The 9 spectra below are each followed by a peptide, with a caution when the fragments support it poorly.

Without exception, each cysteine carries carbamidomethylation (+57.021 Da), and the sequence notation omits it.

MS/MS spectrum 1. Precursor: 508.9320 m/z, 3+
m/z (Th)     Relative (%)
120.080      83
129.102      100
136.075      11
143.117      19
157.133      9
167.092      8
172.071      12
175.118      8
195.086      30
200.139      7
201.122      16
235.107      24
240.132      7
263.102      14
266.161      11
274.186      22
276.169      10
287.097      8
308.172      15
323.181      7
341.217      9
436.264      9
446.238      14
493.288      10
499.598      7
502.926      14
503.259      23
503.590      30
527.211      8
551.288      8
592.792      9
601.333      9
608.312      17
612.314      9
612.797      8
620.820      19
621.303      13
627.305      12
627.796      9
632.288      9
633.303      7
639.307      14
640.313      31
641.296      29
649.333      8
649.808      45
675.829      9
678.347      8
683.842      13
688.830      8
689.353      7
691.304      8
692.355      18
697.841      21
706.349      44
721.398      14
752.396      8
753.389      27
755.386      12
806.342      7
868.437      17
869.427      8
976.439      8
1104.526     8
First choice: no confident match

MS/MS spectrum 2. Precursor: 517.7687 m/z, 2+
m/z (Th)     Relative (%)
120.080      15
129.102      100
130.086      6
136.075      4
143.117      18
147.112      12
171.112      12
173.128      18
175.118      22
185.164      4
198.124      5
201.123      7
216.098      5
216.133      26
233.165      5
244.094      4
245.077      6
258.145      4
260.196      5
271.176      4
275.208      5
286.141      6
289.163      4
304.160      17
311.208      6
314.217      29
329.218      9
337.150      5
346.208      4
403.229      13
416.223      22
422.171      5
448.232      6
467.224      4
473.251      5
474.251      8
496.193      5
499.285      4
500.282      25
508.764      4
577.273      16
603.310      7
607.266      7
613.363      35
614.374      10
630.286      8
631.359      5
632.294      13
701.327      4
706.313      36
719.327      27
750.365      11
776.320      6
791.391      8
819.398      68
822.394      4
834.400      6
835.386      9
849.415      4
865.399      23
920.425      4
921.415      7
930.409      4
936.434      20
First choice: SKLEELCR, probable, 95%
Share of listed intensity explained: 25%
Taxon: Caenorhabditis elegans
Peak labels: y1 (175.118), y3 (448.232), y4 (577.273), y5 (706.313), y6 (819.398), y7(2+) (474.251), b2 (216.133), b3 (329.218), b2-18 (198.124), b3-18 (311.208), parent-18(2+) (508.764)

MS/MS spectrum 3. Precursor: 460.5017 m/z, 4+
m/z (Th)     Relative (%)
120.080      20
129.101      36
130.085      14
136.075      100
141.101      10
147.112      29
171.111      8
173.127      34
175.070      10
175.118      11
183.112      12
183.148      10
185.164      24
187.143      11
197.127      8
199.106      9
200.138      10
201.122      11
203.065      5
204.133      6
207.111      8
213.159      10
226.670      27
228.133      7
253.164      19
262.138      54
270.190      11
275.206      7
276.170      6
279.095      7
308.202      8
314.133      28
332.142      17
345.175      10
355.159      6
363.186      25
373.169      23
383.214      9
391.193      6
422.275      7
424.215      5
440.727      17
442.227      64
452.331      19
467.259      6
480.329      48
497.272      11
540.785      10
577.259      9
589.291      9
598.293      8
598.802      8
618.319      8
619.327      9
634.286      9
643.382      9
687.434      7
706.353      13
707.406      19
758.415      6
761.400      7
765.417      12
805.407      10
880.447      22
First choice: unknown

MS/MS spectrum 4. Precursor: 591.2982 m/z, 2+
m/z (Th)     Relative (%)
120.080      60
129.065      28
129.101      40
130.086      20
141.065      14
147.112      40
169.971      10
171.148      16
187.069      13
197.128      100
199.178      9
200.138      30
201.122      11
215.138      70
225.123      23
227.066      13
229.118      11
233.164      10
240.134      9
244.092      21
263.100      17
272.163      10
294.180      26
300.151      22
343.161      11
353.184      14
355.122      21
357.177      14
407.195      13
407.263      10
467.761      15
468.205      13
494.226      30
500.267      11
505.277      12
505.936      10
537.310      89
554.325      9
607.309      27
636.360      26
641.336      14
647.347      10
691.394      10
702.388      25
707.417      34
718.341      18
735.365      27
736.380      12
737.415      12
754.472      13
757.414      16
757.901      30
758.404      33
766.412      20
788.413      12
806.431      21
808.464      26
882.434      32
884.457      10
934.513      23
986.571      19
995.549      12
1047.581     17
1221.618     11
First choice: ADLFQISMEK, confident, 99%
Share of listed intensity explained: 24%
Taxon: Caenorhabditis elegans
Peak labels: y1 (147.112), y3 (407.195), y4 (494.226), y5 (607.309), y6 (735.365), y7 (882.434), b2 (187.069), b3 (300.151), y1-18 (129.101), y1-17 (130.086), y6-17 (718.341), imm. F (120.080)

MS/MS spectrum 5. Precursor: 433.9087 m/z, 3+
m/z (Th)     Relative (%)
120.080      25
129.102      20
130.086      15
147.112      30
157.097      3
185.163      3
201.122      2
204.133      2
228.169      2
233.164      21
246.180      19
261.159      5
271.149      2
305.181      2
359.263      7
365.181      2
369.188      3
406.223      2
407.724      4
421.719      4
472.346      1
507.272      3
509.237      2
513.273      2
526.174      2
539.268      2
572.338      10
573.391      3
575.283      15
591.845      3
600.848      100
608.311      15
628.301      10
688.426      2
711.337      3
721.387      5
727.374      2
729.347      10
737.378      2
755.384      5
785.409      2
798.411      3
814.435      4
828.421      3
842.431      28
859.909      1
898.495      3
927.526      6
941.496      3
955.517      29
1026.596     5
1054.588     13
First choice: no peptide assigned

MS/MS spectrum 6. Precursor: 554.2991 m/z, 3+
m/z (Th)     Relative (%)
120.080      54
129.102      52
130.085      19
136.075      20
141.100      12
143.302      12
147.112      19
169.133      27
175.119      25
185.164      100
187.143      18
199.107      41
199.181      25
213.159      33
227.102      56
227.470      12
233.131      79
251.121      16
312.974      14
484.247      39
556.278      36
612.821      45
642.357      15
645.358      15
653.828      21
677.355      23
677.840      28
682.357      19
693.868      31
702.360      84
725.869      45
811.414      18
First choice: none found

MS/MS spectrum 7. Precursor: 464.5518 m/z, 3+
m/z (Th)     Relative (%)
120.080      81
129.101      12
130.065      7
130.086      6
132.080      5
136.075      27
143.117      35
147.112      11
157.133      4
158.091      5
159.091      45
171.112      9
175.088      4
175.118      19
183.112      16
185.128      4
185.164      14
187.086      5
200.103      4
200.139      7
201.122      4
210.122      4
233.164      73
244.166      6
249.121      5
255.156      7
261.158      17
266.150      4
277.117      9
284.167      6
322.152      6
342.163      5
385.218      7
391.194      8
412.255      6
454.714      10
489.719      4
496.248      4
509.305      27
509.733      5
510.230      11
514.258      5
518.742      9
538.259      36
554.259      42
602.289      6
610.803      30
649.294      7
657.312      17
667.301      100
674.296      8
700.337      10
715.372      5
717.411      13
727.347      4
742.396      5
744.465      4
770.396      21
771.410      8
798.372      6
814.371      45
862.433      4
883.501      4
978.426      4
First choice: QVWYDWETHK, probable, 95%
Share of listed intensity explained: 18%
Taxon: Caenorhabditis elegans
Peak labels: y1 (147.112), y2 (284.167), y3 (385.218), y4 (514.258), y5 (700.337), y7 (978.426), y7(2+) (489.719), y1-18 (129.101), y1-17 (130.086), y4-18 (496.248), y4-17(2+) (249.121), y5-17(2+) (342.163), b2-18 (210.122), b5-18 (674.296), a2 (200.139), imm. Y (136.075), imm. W (159.091)

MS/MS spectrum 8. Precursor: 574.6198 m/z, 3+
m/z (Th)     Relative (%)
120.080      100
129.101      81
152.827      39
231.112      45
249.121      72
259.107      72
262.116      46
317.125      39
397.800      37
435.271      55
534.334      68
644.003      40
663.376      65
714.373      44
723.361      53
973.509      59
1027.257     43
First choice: EFGTADKFYEVIFR, probable, 90%
Share of listed intensity explained: 61%
Taxon: Caenorhabditis elegans
Peak labels: y3 (435.271), y4 (534.334), y5 (663.376), y7 (973.509), y12(2+) (723.361), y12-18(2+) (714.373), b2-18 (259.107), a2 (249.121), imm. F (120.080)

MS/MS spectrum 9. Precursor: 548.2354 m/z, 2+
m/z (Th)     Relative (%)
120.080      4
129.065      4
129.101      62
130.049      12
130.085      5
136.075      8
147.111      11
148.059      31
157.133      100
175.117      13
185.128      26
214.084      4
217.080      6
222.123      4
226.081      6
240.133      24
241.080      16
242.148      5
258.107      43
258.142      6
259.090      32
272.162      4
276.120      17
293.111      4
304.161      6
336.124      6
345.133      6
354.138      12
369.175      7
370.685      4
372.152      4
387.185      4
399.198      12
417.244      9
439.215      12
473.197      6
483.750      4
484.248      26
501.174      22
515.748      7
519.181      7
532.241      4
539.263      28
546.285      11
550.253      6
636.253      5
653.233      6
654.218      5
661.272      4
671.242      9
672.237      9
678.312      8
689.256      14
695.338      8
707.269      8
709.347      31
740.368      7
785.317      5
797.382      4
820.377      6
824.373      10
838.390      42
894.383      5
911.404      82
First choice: ENQM[+15.9949]STIQE, probable, 85%
Share of listed intensity explained: 23%
Taxon: Caenorhabditis elegans
Peak labels: y1 (148.059), y2 (276.120), b3 (372.152), b4 (519.181), b6 (707.269), y1-18 (130.049), y2-18 (258.107), y2-17 (259.090), b2-18 (226.081), b3-18 (354.138), b4-18 (501.174), b6-18 (689.256), internal M[+15.9949]ST (336.124)

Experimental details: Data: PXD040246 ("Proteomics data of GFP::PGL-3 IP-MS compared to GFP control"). The sample was obtained from Caenorhabditis elegans. Recorded for this sample: material: embryos; treatment: heat stress (26 °C); extract: GFP-Trap immunoprecipitation. Enzymatic digestion was performed using trypsin. Tandem mass spectra were obtained on Orbitrap Exploris 480 by means of HCD fragmentation.